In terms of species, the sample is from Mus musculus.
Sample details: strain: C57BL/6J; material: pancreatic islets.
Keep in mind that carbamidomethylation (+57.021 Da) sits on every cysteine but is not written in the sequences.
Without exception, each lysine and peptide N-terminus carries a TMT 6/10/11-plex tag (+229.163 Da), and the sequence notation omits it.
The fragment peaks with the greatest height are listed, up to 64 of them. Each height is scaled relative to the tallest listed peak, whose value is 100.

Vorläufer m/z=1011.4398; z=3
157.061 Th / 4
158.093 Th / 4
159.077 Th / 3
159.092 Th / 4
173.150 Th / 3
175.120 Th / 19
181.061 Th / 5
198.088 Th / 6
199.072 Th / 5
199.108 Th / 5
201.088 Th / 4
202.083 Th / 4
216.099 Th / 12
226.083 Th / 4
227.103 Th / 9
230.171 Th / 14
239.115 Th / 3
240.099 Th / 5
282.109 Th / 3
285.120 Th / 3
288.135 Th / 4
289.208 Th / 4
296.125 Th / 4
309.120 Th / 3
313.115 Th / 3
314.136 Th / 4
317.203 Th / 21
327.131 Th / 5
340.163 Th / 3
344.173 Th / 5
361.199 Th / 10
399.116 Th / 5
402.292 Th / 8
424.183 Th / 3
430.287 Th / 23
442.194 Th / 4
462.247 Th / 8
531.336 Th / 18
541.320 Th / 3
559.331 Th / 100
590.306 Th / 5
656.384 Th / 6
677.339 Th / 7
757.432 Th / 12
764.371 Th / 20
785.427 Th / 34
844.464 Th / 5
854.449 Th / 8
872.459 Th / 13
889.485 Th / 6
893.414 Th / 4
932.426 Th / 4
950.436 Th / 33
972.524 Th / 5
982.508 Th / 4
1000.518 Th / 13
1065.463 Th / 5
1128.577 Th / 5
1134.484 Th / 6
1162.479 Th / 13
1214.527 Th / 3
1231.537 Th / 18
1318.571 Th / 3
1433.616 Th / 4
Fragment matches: 158.093 y1-NH3, 159.077 internal SA, 159.092 Imm-W, 175.120 y1, 198.088 internal SQ-H2O, 199.108 internal EP-CO, 201.088 internal AE, 202.083 internal NS, 216.099 internal SQ, 227.103 internal EP, 230.171 whole tag, 288.135 internal TW, 289.208 a1, 296.125 internal PES-H2O, 314.136 internal PES, 317.203 b1, 344.173 y2-NH3, 361.199 y2, 402.292 a2, 430.287 b2, 442.194 internal PESQ, 462.247 y3, 531.336 a3, 541.320 b3-H2O, 559.331 b3, 590.306 y4, 656.384 b4, 677.339 y5, 757.432 a5, 764.371 y6, 785.427 b5, 844.464 a6, 854.449 b6-H2O, 872.459 b6, 893.414 y7, 932.426 y8-H2O, 950.436 y8, 972.524 a7, 982.508 b7-H2O, 1000.518 b7, 1065.463 y9, 1128.577 b8, 1134.484 y10-H3PO4, 1231.537 y11-H3PO4, 1318.571 y12-H3PO4
Assignment: SLEPESQQSSAENSPS(ph)DGESSQTWR
How sure: 0.90
Runners-up: SLEPESQQSSAENS(ph)PSDGESSQTWR - 0.05
The doubt is over which residue is modified.
Modifications: phosphorylation on S16
Calculated mass: 3031.2883 Da
Share of listed intensity explained: 86%
Bonds covered: 17 of 24
Source protein: Protein HID1 (Hid1, Q8R1F6)
Protein positions: 640-664
Organism: Mus musculus
Order taken from the database: S9-S16